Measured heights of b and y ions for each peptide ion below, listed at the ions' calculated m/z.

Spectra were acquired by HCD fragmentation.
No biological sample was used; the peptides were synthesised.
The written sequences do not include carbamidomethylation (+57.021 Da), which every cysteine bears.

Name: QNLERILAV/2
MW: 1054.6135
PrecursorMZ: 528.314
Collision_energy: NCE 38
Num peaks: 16
118.086 777 y1
189.123 650 y2
243.109 238 b2
302.207 16 y3
321.172 111 b5++
356.193 48 b3
377.714 48 b6++
469.775 317 b8++
571.393 333 y5
641.337 333 b5
700.435 698 y6
754.421 238 b6
813.519 999 y7
867.505 159 b7
927.562 476 y8
938.542 206 b8

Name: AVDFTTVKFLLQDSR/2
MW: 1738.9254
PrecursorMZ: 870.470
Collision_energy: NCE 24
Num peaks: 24
171.113 91 b2
175.119 182 y1
262.151 999 y2
286.140 250 b3
377.178 136 y3
433.208 136 b4
505.237 136 y4
534.256 114 b5
603.846 182 y10++
618.321 250 y5
635.304 204 b6
654.370 159 y11++
727.904 818 y12++
731.405 386 y6
734.372 250 b7
785.417 636 y13++
878.473 749 y7
1006.568 840 y8
1009.535 182 b9
1105.636 227 y9
1122.619 91 b10
1206.684 386 y10
1307.732 136 y11
1478.789 613 b13

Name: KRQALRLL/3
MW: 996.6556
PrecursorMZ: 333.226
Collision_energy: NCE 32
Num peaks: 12
132.102 639 y1
143.105 50 b2++
245.186 100 y2
285.203 160 b2
377.246 90 b6++
401.287 799 y3
435.288 999 y7++
484.299 30 b4
514.371 609 y4
585.408 360 y5
597.383 70 b5
713.467 130 y6

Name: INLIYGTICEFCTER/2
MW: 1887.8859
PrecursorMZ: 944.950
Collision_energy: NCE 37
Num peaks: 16
175.119 120 y1
228.134 999 b2
304.162 20 y2
341.218 400 b3
405.209 30 y3
454.302 20 b4
565.240 50 y4
712.308 90 y5
841.351 50 y6
1001.382 160 y7
1114.466 80 y8
1215.513 60 y9
1272.535 240 y10
1435.598 330 y11
1548.682 60 y12
1661.766 20 y13

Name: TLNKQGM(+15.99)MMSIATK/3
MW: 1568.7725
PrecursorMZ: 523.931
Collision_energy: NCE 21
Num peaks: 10
215.139 170 b2
395.200 30 b7++
460.720 20 b8++
519.314 60 y5
621.306 80 y11++
650.354 40 y6
678.328 999 y12++
734.870 50 y13++
781.395 40 y7
789.392 10 b7

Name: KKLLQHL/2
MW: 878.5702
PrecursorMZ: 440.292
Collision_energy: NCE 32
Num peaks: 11
132.102 90 y1
257.197 123 b2
269.161 999 y2
370.281 67 b3
374.745 202 b6++
397.219 157 y3
510.303 303 y4
611.424 56 b5
623.388 707 y5
748.483 79 b6
751.482 584 y6